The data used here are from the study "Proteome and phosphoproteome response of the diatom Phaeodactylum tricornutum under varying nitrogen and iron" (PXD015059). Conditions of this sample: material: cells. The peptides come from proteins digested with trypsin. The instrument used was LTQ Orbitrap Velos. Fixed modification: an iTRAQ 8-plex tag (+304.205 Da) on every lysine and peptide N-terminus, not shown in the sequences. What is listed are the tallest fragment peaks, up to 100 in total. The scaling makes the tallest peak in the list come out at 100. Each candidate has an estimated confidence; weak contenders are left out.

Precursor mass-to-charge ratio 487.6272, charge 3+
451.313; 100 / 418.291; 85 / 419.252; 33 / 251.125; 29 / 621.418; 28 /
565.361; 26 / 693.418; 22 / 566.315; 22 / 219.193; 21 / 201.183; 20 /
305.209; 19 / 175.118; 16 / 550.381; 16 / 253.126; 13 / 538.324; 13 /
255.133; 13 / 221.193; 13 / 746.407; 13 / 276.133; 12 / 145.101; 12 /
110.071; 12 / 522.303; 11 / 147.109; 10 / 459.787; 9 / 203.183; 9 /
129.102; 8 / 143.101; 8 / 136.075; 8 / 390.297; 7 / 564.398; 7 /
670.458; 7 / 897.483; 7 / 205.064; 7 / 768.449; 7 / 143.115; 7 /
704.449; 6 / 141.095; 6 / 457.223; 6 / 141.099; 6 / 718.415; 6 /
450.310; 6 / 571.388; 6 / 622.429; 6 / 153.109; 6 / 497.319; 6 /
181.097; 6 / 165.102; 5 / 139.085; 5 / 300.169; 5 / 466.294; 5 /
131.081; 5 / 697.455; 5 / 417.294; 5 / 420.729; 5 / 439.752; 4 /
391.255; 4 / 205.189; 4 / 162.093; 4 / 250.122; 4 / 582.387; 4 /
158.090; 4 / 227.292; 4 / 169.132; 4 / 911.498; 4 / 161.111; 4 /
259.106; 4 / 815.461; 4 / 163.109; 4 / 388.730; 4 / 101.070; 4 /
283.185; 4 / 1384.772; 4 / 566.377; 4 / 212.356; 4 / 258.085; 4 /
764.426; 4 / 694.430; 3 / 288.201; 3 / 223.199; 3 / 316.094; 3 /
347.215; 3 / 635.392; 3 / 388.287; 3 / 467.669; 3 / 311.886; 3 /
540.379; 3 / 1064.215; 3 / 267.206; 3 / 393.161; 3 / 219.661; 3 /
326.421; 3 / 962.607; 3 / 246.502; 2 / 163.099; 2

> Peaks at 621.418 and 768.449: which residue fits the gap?
The residue mass of methionine (M) with oxidation is 147.035, which matches the gap of 147.031.

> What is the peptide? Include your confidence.
IFQM[Oxidation]GLK 99%

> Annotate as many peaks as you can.
* 101.07 = Imm-Q
* 305.21 = intact tag
* 390.30 = a1
* 418.29 = b1
* 451.31 = y1
* 466.29 = parent-CH4SO 3+
* 522.30 = y6 2+
* 564.40 = y2
* 565.36 = b2
* 621.42 = y3
* 693.42 = b3
* 768.45 = y4
* 897.48 = b5

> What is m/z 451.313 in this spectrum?
The annotation at m/z 451.313 is y1, which stands for the last residue (K), charge 1+.